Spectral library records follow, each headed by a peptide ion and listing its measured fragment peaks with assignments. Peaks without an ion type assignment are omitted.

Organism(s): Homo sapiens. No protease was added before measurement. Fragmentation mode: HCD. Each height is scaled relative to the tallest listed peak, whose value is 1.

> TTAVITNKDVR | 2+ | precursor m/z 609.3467
• 274.188 1.00 = y2
• 845.485 0.94 = y7
• 732.401 0.71 = y6
• 256.129 0.50 = b3-H2O
• 1015.591 0.49 = y9
• 274.140 0.35 = b3
• 373.208 0.27 = b4
• 508.299 0.24 = y9++
• 185.092 0.21 = b2-H2O
• 203.103 0.18 = b2
• 175.106 0.14 = a2
• 631.351 0.13 = y5
• 472.781 0.13 = y8++
• 345.214 0.12 = a4
• 423.245 0.10 = y7++
• 558.822 0.10 = y10++
• 175.120 0.05 = y1
• 143.119 0.05 = int AV-CO
• 517.309 0.05 = y4
• 828.453 0.05 = y7-NH3
• 486.298 0.04 = b5
• 355.198 0.04 = b4-H2O
• 389.215 0.04 = y3
• 459.221 0.04 = int TNKD
• 171.113 0.04 = int AV
• 715.378 0.04 = y6-NH3
• 926.504 0.04 = b9-H2O
• 366.704 0.04 = y6++
• 468.282 0.03 = b5-H2O
• 272.160 0.02 = int TAV
• 173.092 0.02 = int TA
• 1043.577 0.02 = b10
• 257.161 0.02 = y2-NH3
• 458.295 0.02 = a5
• 1116.635 0.02 = y10
• 499.785 0.02 = y9-NH3++
• 569.331 0.02 = b6-H2O
• 329.183 0.02 = int ITN
• 215.139 0.02 = int IT
• 998.556 0.02 = y9-NH3
• 827.469 0.02 = y7-H2O
• 587.339 0.02 = b6
• 714.393 0.01 = y6-H2O
• 284.198 0.01 = int AVI
Probability correct: 99%